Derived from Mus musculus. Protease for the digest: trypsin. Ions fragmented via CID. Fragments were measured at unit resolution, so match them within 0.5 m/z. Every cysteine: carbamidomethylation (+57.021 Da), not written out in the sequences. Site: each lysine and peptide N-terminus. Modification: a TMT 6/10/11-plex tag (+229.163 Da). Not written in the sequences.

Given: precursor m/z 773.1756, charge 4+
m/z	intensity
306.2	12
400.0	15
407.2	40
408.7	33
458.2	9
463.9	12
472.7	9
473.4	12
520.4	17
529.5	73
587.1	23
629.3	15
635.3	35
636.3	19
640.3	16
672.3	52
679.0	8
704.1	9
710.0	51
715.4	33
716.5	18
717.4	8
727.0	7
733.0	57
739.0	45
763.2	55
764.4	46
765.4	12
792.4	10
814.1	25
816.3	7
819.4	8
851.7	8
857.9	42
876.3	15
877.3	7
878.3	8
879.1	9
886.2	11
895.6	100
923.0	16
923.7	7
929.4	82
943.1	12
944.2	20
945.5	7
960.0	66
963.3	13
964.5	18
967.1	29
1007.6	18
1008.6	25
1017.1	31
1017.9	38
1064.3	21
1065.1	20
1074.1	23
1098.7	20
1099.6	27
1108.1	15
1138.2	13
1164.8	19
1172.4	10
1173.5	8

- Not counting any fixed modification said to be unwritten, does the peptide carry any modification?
  No, none.

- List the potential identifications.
  1. LSVSVTQLDPKEEELSLQDITMR - very strong, 99%

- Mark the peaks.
  * 306.2 = y2
* 407.2 = y3
* 520.4 = y4
* 529.5 = b3 or b8^2
* 635.3 = y5
* 636.3 = y5+i
* 715.4 = b5
* 716.5 = b5+i
* 763.2 = y6
* 814.1 = b11^2
* 816.3 = b6
* 876.3 = y7
* 877.3 = y7+i
* 878.3 = b12^2
* 943.1 = b13^2
* 945.5 = y8-18
* 960.0 = y14^2
* 963.3 = y8
* 1007.6 = b14^2
* 1017.1 = y15^2
* 1064.3 = b15^2
* 1098.7 = b16-18^2
* 1172.4 = b9
* 1173.5 = b9+i

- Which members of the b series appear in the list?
  b5, b6, b9, b11, b12, b13, b14 and b15.

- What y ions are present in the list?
  y2, y3, y4, y5, y6, y7, y8, y14 and y15.

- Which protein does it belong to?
  Actin-binding protein WASF1 (Wasf1, Q8R5H6), residues 76 to 98.

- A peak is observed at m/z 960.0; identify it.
  The ion at m/z 960.0 is y14^2, corresponding to the last 14 residues (PKEEELSLQDITMR), charge 2+.